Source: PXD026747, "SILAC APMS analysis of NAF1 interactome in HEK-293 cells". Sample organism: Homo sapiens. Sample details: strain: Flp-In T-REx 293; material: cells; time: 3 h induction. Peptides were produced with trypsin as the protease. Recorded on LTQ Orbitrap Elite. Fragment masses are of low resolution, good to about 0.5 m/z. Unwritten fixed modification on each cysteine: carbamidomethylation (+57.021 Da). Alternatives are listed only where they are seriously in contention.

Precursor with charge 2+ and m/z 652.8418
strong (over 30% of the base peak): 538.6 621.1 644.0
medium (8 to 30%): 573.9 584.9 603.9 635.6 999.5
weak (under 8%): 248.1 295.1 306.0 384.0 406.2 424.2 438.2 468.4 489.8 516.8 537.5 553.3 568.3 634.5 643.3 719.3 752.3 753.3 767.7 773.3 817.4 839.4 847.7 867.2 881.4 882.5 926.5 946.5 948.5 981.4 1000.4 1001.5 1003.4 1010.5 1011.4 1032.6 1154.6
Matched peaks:
295.1	y3 +GSK(+4.03)
424.2	y4 +E
553.3	y5 +E
752.3	b6
881.4	b7 +E
1010.5	b8 +E
644.0	precursor-H2O++
753.3	b6 13C
882.5	b7 13C
1011.4	b8 13C
ID: R(+6.02)M(+15.99)SLIEEEGSK(+4.03)
Confidence: weak
Neutral mass: 1303.669 Da